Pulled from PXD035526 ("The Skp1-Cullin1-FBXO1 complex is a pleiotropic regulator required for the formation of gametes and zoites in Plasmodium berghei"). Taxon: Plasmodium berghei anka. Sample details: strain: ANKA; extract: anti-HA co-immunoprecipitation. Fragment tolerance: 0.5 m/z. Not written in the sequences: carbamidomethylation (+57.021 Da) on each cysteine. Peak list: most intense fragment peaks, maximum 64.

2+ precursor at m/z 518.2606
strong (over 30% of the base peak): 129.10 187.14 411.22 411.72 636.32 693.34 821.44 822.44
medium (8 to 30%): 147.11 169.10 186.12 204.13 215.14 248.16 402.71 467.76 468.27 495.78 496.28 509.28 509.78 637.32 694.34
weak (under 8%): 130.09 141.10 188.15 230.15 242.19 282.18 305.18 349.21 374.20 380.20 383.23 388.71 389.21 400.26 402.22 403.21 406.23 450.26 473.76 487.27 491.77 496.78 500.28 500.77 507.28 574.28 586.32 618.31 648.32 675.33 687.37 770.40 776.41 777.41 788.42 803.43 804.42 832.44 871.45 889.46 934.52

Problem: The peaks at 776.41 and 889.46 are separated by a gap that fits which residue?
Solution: Subtraction gives 113.05, which matches the residue mass of leucine or isoleucine (L/I) (113.08).

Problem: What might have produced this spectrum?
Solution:
1. TIKS[Phospho]HELK | 0.99

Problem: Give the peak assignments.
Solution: y1 147.11 | y3 389.21 | y5 693.34 | y6 821.44 | y6++ 411.22 | y7 934.52 | y7++ 467.76 | b2 215.14 | b6 776.41 | b7 889.46 | y1-H2O 129.10 | y2-H2O 242.19 | y5-H2O 675.33 | y6-H2O 803.43 | b7-H2O 871.45 | a2 187.14 | y5 M+1 694.34 | b6 M+1 777.41 | y6 M+1 822.44

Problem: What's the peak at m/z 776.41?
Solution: It is b6 at m/z 776.41: the first 6 residues (TIKSHE), charge 1+.

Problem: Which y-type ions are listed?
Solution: y1, y3, y5, y6 and y7.